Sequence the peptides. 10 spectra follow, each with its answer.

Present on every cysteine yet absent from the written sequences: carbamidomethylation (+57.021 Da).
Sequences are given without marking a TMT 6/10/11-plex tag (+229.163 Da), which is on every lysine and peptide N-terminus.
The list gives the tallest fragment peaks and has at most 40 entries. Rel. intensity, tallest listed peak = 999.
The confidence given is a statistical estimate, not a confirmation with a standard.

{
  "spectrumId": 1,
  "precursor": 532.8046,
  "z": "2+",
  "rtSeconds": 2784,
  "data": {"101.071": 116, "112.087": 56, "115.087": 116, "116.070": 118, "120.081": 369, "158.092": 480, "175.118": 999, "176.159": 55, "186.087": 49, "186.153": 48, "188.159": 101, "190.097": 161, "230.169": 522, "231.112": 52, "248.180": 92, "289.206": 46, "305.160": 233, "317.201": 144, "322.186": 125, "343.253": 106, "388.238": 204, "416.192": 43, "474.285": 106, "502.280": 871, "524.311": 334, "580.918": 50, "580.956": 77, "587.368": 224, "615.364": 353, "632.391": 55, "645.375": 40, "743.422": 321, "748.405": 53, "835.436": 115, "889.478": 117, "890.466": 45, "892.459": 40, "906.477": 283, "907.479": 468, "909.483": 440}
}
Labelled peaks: y_1+ = 175.118, y_2+ = 322.186, y_6+ = 748.405, b_1+ = 317.201, b_2+ = 388.238, b_3+ = 502.280, b_4+ = 615.364, b_5+ = 743.422, y_1-NH3+ = 158.092, y_2-NH3+ = 305.160, a_1+ = 289.206, a_3+ = 474.285, a_4+ = 587.368, internal-AN = 186.087, imm. Q = 101.071, imm. R-NH3 = 112.087, imm. F = 120.081, tag ion = 230.169
First choice: SANIQFR 99%
PTMs: only the fixed ones | Chemical formula: C44[13C]4H78N13[15N]O13 | Monoisotopic mass: 1063.5977 Da | Bond coverage: 6 of 6 | Protein's organism: Mus musculus | Order not fixed by the main ion series: none

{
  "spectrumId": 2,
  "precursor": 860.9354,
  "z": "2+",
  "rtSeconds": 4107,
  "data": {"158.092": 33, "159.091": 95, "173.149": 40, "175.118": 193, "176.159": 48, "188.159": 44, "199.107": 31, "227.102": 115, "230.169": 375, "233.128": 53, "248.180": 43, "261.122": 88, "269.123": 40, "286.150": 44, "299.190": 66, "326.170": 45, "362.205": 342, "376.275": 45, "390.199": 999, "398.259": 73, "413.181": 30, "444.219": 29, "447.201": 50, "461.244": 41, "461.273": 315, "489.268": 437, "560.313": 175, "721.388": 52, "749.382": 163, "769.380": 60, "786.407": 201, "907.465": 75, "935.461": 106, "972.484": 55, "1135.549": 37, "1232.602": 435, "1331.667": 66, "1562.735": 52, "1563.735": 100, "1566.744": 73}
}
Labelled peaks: y_1+ = 175.118, y_4+ = 461.244, y_5+ = 560.313, y_7+ = 786.407, y_8+ = 972.484, y_9+ = 1135.549, y_10+ = 1232.602, y_11+ = 1331.667, b_1+ = 390.199, b_2+ = 489.268, b_4+ = 749.382, b_5+ = 935.461, y_1-NH3+ = 158.092, y_2-NH3+ = 286.150, y_4-NH3+ = 444.219, y_7-NH3+ = 769.380, a_1+ = 362.205, a_2+ = 461.273, a_4+ = 721.388, a_5+ = 907.465, internal-PE-CO = 199.107, internal-PE = 227.102, internal-PY-CO = 233.128, internal-PY = 261.122, internal-PEV = 326.170, internal-WPE = 413.181, internal-PYW = 447.201, imm. W = 159.091, tag ion = 230.169
First choice: CVPYWPEVGTQR 99%
PTMs: only the fixed ones | Chemical formula: C75[13C]4H118N19[15N]O21S | Monoisotopic mass: 1719.8606 Da | Bond coverage: 8 of 11 | Protein's organism: Mus musculus | Order not fixed by the main ion series: P6-E7, G9-Q11

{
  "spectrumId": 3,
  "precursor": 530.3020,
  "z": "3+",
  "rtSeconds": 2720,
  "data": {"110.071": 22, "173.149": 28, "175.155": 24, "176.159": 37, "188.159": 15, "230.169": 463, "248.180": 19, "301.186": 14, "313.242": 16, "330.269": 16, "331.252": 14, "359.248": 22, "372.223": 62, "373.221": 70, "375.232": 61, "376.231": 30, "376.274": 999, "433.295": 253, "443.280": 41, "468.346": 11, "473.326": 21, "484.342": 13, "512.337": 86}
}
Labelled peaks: y_1+ = 376.274, y_2+ = 473.326, y_1-NH3+ = 359.248, imm. H = 110.071, tag ion = 230.169
First choice: QM(ox)M(ox)LIHTPK 90%
PTMs: oxidation on M2 and oxidation on M3 | Chemical formula: C64[13C]8H123N15[15N]2O18S2 | Monoisotopic mass: 1587.8883 Da | Bond coverage: 2 of 8 | Order not fixed by the main ion series: Q1-T7

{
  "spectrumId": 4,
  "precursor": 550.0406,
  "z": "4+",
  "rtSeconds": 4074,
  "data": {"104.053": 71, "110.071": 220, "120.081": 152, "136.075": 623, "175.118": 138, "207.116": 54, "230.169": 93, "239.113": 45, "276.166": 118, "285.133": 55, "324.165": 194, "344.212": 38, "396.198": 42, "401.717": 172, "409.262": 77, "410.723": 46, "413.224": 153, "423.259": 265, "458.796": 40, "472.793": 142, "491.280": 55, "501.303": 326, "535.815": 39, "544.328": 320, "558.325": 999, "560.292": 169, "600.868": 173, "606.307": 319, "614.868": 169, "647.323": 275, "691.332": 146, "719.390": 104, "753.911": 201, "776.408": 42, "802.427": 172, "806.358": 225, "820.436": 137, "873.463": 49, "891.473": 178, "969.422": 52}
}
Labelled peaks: y_1+ = 175.118, y_2+ = 276.166, y_3+ = 413.224, y_3++ = 207.116, y_4+ = 560.292, y_5+ = 691.332, y_6+ = 806.358, y_7+ = 969.422, b_3++ = 423.259, b_4++ = 472.793, b_5++ = 501.303, b_6++ = 558.325, b_7++ = 614.868, b_9++ = 753.911, y_3-NH3+ = 396.198, internal-HT = 239.113, internal-FH = 285.133, imm. M = 104.053, imm. H = 110.071, imm. F = 120.081, imm. Y = 136.075, tag ion = 230.169
First choice: EKEVGNLYDMFHTR 99%
PTMs: only the fixed ones | Chemical formula: C92[13C]8H155N23[15N]2O28S | Monoisotopic mass: 2196.1403 Da | Bond coverage: 11 of 13 | Protein's organism: Mus musculus | Order not fixed by the main ion series: E1-E3

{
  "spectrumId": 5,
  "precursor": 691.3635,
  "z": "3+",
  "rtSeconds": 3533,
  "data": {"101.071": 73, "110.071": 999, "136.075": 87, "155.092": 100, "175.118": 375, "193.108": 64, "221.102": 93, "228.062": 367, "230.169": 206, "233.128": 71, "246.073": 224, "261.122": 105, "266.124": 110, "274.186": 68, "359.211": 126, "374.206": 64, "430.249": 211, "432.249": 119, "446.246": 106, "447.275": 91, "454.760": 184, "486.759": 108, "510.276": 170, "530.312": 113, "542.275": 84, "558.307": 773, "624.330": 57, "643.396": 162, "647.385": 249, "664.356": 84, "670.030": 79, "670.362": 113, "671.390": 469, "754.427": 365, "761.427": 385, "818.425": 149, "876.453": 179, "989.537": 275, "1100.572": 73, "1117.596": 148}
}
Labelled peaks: y_1+ = 175.118, y_2+ = 274.186, y_5+ = 647.385, y_6+ = 761.427, y_7+ = 876.453, y_8+ = 989.537, y_9+ = 1117.596, b_1+ = 359.211, b_2+ = 430.249, b_3+ = 558.307, b_4+ = 671.390, b_5+ = 818.425, b_7++ = 542.275, y_8-NH3++ = 486.759, y_9-NH3+ = 1100.572, b_5-CH4SO+ = 754.427, a_3+ = 530.312, a_4+ = 643.396, p-CH4SO+++ = 670.030, internal-PY-CO = 233.128, internal-PY = 261.122, internal-HQ = 266.124, internal-PYI = 374.206, imm. Q = 101.071, imm. H = 110.071, imm. Y = 136.075, tag ion = 230.169, p-CH4SO+++ 13C = 670.362
First choice: EAQIM(ox)HQLDNPYIVR 99%
PTMs: oxidation on M5 | Chemical formula: C88[13C]4H147N24[15N]O27S | Monoisotopic mass: 2071.0724 Da | Bond coverage: 12 of 14 | Protein's organism: Mus musculus | Order not fixed by the main ion series: P11-I13

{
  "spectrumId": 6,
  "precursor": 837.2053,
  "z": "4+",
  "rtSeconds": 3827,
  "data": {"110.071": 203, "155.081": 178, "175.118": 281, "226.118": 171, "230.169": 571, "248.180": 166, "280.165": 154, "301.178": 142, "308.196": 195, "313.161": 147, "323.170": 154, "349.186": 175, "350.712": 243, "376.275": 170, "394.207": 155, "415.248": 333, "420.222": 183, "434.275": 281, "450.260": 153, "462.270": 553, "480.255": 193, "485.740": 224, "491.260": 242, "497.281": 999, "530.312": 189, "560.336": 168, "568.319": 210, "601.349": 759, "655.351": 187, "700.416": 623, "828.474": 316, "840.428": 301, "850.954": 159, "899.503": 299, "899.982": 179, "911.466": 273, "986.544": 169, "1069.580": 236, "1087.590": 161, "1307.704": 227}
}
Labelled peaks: y_1+ = 175.118, y_4+ = 497.281, y_5+ = 568.319, y_6+ = 655.351, y_8+ = 840.428, y_9+ = 911.466, y_13+ = 1307.704, y_17++ = 850.954, b_3+ = 530.312, b_4+ = 601.349, b_5+ = 700.416, b_6+ = 828.474, b_7+ = 899.503, b_8+ = 986.544, b_9+ = 1087.590, y_4-NH3+ = 480.255, b_9-H2O+ = 1069.580, internal-PG = 155.081, internal-PQ = 226.118, internal-PPL = 308.196, internal-PPQ = 323.170, internal-PGPP = 349.186, internal-PPQA = 394.207, internal-PPPQ = 420.222, internal-PGPPL = 462.270, internal-PPPQA = 491.260, tag ion = 230.169
First choice: AQTAVQASTPGPPLPPPQAPSLVAGQSAPPQR 90%
PTMs: only the fixed ones | Chemical formula: C145[13C]4H242N41[15N]O45 | Monoisotopic mass: 3344.8044 Da | Bond coverage: 15 of 31 | Protein's organism: Mus musculus | Order not fixed by the main ion series: A1-T3, P10-P15, P16-A19, P20-V23, G25-Q26, P29-Q31

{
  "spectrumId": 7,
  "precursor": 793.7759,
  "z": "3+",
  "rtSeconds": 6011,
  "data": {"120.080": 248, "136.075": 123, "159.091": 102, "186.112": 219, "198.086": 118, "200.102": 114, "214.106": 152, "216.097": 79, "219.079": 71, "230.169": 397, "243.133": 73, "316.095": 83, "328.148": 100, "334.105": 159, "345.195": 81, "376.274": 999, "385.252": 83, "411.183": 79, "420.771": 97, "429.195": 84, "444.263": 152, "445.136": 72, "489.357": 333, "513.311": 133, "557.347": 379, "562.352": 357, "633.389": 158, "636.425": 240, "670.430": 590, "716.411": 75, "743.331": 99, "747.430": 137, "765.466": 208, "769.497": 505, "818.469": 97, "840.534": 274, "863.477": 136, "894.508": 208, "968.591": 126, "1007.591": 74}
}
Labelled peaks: y_1+ = 376.274, y_2+ = 489.357, y_3+ = 636.425, y_4+ = 765.466, y_5+ = 894.508, y_6+ = 1007.591, b_1+ = 345.195, b_2+ = 444.263, b_3+ = 557.347, b_4+ = 670.430, b_5+ = 769.497, b_6+ = 840.534, b_7+ = 968.591, internal-AQ = 200.102, internal-M(ox)A = 219.079, internal-LE = 243.133, internal-GEM(ox)-H2O = 316.095, internal-GEM(ox) = 334.105, imm. F = 120.080, tag ion = 230.169
First choice: DVLLVAQGEM(ox)ALEEFLK 99%
PTMs: oxidation on M10 | Chemical formula: C102[13C]8H181N21[15N]2O32S | Monoisotopic mass: 2378.3173 Da | Bond coverage: 13 of 16 | Protein's organism: Mus musculus | Order not fixed by the main ion series: G8-A11

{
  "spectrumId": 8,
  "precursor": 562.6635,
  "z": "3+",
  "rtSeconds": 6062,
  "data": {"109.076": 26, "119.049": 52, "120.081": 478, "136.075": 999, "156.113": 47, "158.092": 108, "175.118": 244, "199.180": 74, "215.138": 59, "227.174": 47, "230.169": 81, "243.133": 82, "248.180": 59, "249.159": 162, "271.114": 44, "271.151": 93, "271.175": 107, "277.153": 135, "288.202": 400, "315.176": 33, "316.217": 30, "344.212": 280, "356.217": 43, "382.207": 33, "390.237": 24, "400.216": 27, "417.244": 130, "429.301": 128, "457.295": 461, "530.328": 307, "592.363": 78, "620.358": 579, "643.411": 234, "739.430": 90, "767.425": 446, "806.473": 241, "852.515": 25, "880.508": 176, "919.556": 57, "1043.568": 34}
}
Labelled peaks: y_1+ = 175.118, y_2+ = 288.202, y_3+ = 417.244, y_4+ = 530.328, y_5+ = 643.411, y_6+ = 806.473, y_7+ = 919.556, b_1+ = 344.212, b_2+ = 457.295, b_3+ = 620.358, b_4+ = 767.425, b_5+ = 880.508, b_6+ = 1043.568, y_1-NH3+ = 158.092, y_2-NH3+ = 271.175, y_3-NH3+ = 400.216, a_1+ = 316.217, a_2+ = 429.301, a_3+ = 592.363, a_4+ = 739.430, a_5+ = 852.515, internal-LI-CO = 199.180, internal-IE-CO = 215.138, internal-LI = 227.174, internal-IE = 243.133, internal-LY-CO = 249.159, internal-LY = 277.153, internal-LIE = 356.217, internal-LYL = 390.237, imm. F = 120.081, imm. Y = 136.075, tag ion = 230.169
First choice: NLYFLYLIELR 99%
PTMs: only the fixed ones | Chemical formula: C80[13C]4H129N16[15N]O19 | Monoisotopic mass: 1684.9755 Da | Bond coverage: 10 of 10 | Order not fixed by the main ion series: none

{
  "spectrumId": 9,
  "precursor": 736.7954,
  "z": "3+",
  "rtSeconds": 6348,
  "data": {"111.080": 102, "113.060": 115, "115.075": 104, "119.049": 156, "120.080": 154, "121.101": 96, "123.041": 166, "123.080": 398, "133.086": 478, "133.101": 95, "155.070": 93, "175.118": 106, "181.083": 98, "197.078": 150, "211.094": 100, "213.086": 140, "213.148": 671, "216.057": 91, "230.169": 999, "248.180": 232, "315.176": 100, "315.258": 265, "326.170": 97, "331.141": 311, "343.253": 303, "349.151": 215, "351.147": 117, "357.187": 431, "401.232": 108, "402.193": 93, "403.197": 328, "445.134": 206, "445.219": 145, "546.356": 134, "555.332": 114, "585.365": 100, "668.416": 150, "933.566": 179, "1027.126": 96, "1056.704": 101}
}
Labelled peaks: y_1+ = 175.118, y_7+ = 1056.704, y_15++ = 933.566, b_1+ = 343.253, b_3+ = 555.332, b_4+ = 668.416, a_1+ = 315.258, tag ion = 230.169
First choice: LPDLVNSAILLALNKR 90%
PTMs: only the fixed ones | Chemical formula: C95[13C]8H180N24[15N]2O26 | Monoisotopic mass: 2207.3771 Da | Bond coverage: 5 of 15 | Protein's organism: Mus musculus | Order not fixed by the main ion series: P2-D3, V5-I9, L10-K15

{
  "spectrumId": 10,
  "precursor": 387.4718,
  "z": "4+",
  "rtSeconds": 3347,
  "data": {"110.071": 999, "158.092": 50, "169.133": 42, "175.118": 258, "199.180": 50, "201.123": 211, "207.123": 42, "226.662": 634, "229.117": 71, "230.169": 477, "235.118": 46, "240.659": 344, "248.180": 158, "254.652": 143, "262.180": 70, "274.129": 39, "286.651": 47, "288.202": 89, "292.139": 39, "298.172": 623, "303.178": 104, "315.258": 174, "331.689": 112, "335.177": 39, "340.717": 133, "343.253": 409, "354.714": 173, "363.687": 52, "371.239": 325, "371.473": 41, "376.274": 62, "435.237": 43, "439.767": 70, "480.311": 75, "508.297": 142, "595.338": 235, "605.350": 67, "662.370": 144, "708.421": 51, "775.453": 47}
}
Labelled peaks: y_1+ = 175.118, y_2+ = 288.202, y_3+ = 435.237, y_4++ = 286.651, y_5++ = 335.177, y_6++ = 363.687, b_1+ = 343.253, b_2+ = 480.311, b_2++ = 240.659, b_3+ = 595.338, b_3++ = 298.172, b_4+ = 708.421, b_4++ = 354.714, b_6++ = 439.767, y_1-NH3+ = 158.092, y_3-CH4SO+ = 371.239, y_4-CH4SO+ = 508.297, y_4-CH4SO++ = 254.652, y_5-CH4SO+ = 605.350, y_5-CH4SO++ = 303.178, y_6-CH4SO+ = 662.370, y_6-CH4SO++ = 331.689, y_7-CH4SO+ = 775.453, a_1+ = 315.258, p-CH4SO++++ = 371.473, internal-DL-CO = 201.123, internal-PH-CO = 207.123, internal-DL = 229.117, internal-PH = 235.118, internal-GPH = 292.139, imm. H = 110.071, tag ion = 230.169
First choice: LHDLLGPHM(ox)LR 99%
PTMs: oxidation on M9 | Chemical formula: C66[13C]4H116N19[15N]O17S | Monoisotopic mass: 1545.8653 Da | Bond coverage: 10 of 10 | Order not fixed by the main ion series: none

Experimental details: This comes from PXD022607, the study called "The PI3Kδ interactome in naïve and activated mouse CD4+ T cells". Biological source: Mus musculus. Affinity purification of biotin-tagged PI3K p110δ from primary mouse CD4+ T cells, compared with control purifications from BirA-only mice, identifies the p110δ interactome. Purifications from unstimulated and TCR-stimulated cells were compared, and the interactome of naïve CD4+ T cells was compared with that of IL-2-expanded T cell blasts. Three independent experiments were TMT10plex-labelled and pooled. The sample: material: CD4+ T cell blasts; extract: streptavidin affinity purification; mixed: p110δ-AviTag vs control pull-down, unstimulated vs TCR-stimulated. The digestion used trypsin. Acquired on Q Exactive Plus with HCD.